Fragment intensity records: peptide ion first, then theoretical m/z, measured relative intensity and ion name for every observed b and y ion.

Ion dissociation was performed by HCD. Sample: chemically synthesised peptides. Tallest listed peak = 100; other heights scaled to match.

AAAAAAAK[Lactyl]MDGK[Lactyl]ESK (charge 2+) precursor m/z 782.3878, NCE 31
143.0815 71 b2
147.1128 55 y1
214.1186 99 b3
234.1448 23 y2
285.1557 99 b4
356.1928 100 b5
427.2299 46 b6
501.2397 11 b11^2+
563.3035 8 y4
569.2764 24 y9^2+
601.2977 16 b12^2+
620.3250 60 y5
709.3350 16 b14^2+
735.3519 49 y6
829.4236 15 b9
866.3924 76 y7
944.4506 5 b10
1066.5085 43 y8
1137.5457 83 y9
1208.5828 49 y10
1279.6199 25 y11

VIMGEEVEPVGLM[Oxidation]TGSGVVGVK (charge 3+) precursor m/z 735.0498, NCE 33
147.1128 29 y1
213.1598 51 b2
246.1812 6 y2
303.2027 33 y3
344.2002 5 b3
401.2217 4 b4
402.2711 37 y4
475.7524 12 y10^2+
501.3395 4 y5
530.2643 14 b5
558.3610 18 y6
645.3930 20 y7
658.8658 31 y14^2+
659.3069 26 b6
702.4145 63 y8
758.3753 22 b7
803.4622 100 y9
887.4179 34 b8
950.4976 53 y10
1120.6030 38 y12
1140.5605 19 b11
1316.7242 21 y14

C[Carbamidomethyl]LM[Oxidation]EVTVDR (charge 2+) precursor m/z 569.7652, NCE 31
175.1190 100 y1
290.1459 14 y2
389.2143 13 y3
489.7499 2 y8^2+
490.2620 52 y4
550.2000 4 b4
589.3304 40 y5
718.3730 59 y6
865.4084 52 y7
964.4114 2 b8
978.4924 7 y8

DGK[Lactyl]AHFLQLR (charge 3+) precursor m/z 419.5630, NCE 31
173.0557 9 b2
175.1190 100 y1
288.2030 10 y2
291.1375 2 b5^2+
373.1718 8 b3
407.2401 37 y6^2+
416.2616 38 y3
442.7587 58 y7^2+
444.2089 2 b4
529.3456 33 y4
542.8167 13 y8^2+
571.3275 23 y9^2+
581.2678 3 b5
676.4141 55 y5
728.3362 1 b6
813.4730 4 y6
841.4203 1 b7
884.5101 6 y7

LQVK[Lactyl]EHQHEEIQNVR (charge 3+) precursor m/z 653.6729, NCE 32
175.1190 17 y1
242.1499 61 b2
271.1708 1 b4^2+
274.1874 3 y2
315.1901 1 y5^2+
341.2183 8 b3
388.2303 6 y3
404.2216 1 b6^2+
444.2327 1 y7^2+
512.7621 5 y8^2+
516.2889 8 y4
536.7803 3 b8^2+
541.3344 1 b4
576.7914 1 y9^2+
601.3016 2 b9^2+
629.3729 14 y5
645.3209 20 y10^2+
665.8229 2 b10^2+
670.3770 1 b5
709.8422 15 y11^2+
722.3650 1 b11^2+
758.4155 13 y6
786.3943 1 b12^2+
807.4359 2 b6
809.9003 47 y12^2+
859.4344 100 y13^2+
887.4581 14 y7
892.9500 1 b14^2+
923.4637 9 y14^2+
935.4945 1 b7
1024.5171 14 y8
1072.5535 1 b8
1152.5756 7 y9
1289.6345 1 y10
1330.6385 1 b10
1418.6771 2 y11

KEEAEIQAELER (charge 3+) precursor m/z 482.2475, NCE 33
175.1190 48 y1
209.1264 1 y3^2+
258.1448 9 b2
294.1372 1 b5^2+
304.1616 17 y2
350.6792 3 b6^2+
373.1956 2 y6^2+
387.1874 8 b3
414.7085 2 b7^2+
417.2456 41 y3
458.2245 12 b4
546.2882 39 y4
587.2672 69 b5
617.3253 100 y5
700.3512 40 b6
745.3839 26 y6
828.4098 6 b7
858.4680 1 y7
899.4469 1 b8

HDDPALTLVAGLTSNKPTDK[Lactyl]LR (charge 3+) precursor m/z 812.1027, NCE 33
175.1190 32 y1
253.0931 51 b2
288.2030 5 y2
368.1201 50 b3
375.6745 8 b7^2+
432.2165 9 b8^2+
465.2744 6 y7^2+
481.7507 16 b9^2+
488.3191 28 y3
517.2693 9 b10^2+
536.2100 9 b5
545.7800 7 b11^2+
565.8118 6 y9^2+
616.3357 6 y10^2+
649.2940 16 b6
652.8459 3 b13^2+
672.8777 5 y11^2+
701.3884 7 y12^2+
704.3937 4 y5
736.9070 8 y13^2+
750.3417 18 b7
786.4412 7 y14^2+
801.4465 100 y6
817.4308 3 b16^2+
842.9832 4 y15^2+
863.4258 25 b8
893.5071 7 y16^2+
929.5414 12 y7
950.0491 8 y17^2+
962.4942 14 b9
973.9945 3 b19^2+
1033.5312 8 b10
1034.0940 27 y19^2+
1043.5844 19 y8
1090.5527 22 b11
1130.5946 27 b21^2+
1130.6165 27 y9
1149.1210 8 y21^2+
1203.6368 7 b12
1231.6641 31 y10
1344.7482 8 y11
1401.7697 35 y12
1472.8068 40 y13
1571.8751 11 y14
1684.9592 5 y15

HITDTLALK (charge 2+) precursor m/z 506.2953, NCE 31
147.1128 71 y1
251.1503 80 b2
260.1969 29 y2
284.6399 2 b5^2+
330.7000 1 y6^2+
331.2340 16 y3
341.1819 12 b6^2+
352.1979 3 b3
376.7005 1 b7^2+
381.2238 1 y7^2+
437.7658 1 y8^2+
444.3181 3 y4
467.2249 14 b4
545.3657 13 y5
568.2725 18 b5
660.3926 5 y6
681.3566 22 b6
752.3937 40 b7
761.4404 100 y7
865.4778 7 b8
874.5244 33 y8

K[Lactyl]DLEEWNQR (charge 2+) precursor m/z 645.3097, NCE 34
175.1190 27 y1
303.1775 11 y2
316.1503 75 b2
417.2205 24 y3
429.2344 41 b3
558.2770 6 b4
603.2997 56 y4
687.3196 3 b5
732.3423 74 y5
861.3849 77 y6
873.3989 1 b6
974.4690 100 y7
987.4418 1 b7
1089.4960 75 y8

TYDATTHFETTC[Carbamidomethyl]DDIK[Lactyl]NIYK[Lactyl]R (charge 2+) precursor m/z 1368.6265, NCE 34
175.1190 86 y1
265.1183 24 b2
375.2350 27 y2
380.1452 71 b3
451.1823 22 b4
538.2984 71 y3
552.2300 14 b5
651.3824 30 y4
765.4254 48 y5
790.3366 44 b7
937.4050 45 b8
965.5414 51 y6
1066.4476 47 b9
1078.6255 100 y7
1193.6525 83 y8
1308.6794 18 y9

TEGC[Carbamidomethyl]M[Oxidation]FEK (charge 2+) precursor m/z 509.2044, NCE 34
147.1128 100 y1
231.0975 6 b2
276.1554 8 y2
423.2238 8 y3

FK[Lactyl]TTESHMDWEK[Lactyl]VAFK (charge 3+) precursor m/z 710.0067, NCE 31
147.1128 73 y1
183.1128 10 y3^2+
294.1812 57 y2
340.1685 1 b5^2+
348.1918 100 b2
365.2183 49 y3
449.2395 14 b3
452.2140 27 b7^2+
464.2867 22 y4
517.7342 9 b8^2+
575.2477 6 b9^2+
613.2997 5 y9^2+
664.4028 16 y5
681.8292 35 y10^2+
725.3452 23 y11^2+
766.3618 9 b6
789.8665 5 y12^2+
793.4454 11 y6
832.8667 4 b12^2+
882.4009 16 b13^2+
890.9142 89 y14^2+
903.4207 2 b7
979.5247 20 y7
990.9722 20 y15^2+
991.4537 26 b15^2+
1094.5516 29 y8
1149.4882 3 b9
1225.5922 29 y9
1335.5674 6 b10
1362.6511 8 y10
1449.6831 1 y11
1464.6100 2 b11
1679.7734 1 y13

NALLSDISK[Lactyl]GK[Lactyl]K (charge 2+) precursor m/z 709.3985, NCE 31
147.1128 24 y1
186.0873 55 b2
299.1714 100 b3
347.2289 5 y2
402.7449 1 y6^2+
404.2504 23 y3
412.2554 12 b4
460.2584 1 y7^2+
499.2875 5 b5
503.7744 2 y8^2+
536.2877 1 b10^2+
560.3164 3 y9^2+
604.3665 11 y4
614.3144 4 b6
616.8585 2 y10^2+
691.3985 30 y5
727.3985 1 b7
804.4825 14 y6
919.5095 19 y7
1006.5415 84 y8
1119.6256 56 y9
1232.7096 14 y10
1303.7467 1 y11